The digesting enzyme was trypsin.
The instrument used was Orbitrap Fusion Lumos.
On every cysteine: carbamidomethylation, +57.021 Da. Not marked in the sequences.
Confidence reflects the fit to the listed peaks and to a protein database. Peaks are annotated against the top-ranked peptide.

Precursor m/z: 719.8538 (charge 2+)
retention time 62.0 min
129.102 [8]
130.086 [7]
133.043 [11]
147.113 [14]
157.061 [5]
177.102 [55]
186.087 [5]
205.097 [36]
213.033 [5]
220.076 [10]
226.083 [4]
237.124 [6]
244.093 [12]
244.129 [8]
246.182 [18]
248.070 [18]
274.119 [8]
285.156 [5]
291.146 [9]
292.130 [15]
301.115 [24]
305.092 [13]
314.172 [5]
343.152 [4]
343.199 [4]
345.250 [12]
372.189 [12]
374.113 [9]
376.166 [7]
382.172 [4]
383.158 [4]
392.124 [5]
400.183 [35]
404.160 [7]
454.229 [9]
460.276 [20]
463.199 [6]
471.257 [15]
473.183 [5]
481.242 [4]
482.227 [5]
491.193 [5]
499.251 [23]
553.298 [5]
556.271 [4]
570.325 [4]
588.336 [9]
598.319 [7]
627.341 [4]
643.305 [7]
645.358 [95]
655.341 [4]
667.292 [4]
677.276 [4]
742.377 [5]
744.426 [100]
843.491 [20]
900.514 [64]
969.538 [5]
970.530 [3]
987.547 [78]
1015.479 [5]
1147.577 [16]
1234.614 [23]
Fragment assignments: 147.113 y1 | 246.182 y2 | 345.250 y3 | 460.276 y4 | 588.336 y5 | 645.358 y6 | 744.426 y7 | 843.491 y8 | 900.514 y9 | 987.547 y10 | 1147.577 y11 | 1234.614 y12 | 205.097 b2 | 292.130 b3 | 129.102 y1-H2O | 130.086 y1-NH3 | 570.325 y5-H2O | 627.341 y6-H2O | 969.538 y10-H2O | 970.530 y10-NH3 | 274.119 b3-H2O | 677.276 b7-H2O | 177.102 a2 | 186.087 int. GQ | 220.076 int. SC-CO | 244.093 int. QD | 244.129 int. SGV | 248.070 int. SC | 285.156 int. VGQ | 301.115 int. GQD | 305.092 int. CSG | 314.172 int. DVV | 343.199 int. SGVV | 392.124 int. SCSG | 400.183 int. VGQD | 404.160 int. CSGV | 133.043 immonium C(cam)
Interpretation: GFSCSGVVGQDVVK (firm)
Mods: only the fixed ones | Elemental formula: C61H99N17O21S | Error: +0.6 ppm | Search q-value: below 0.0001 | Precursor neutral mass: 1437.693 Da | Residues the ladder does not order: G1-F2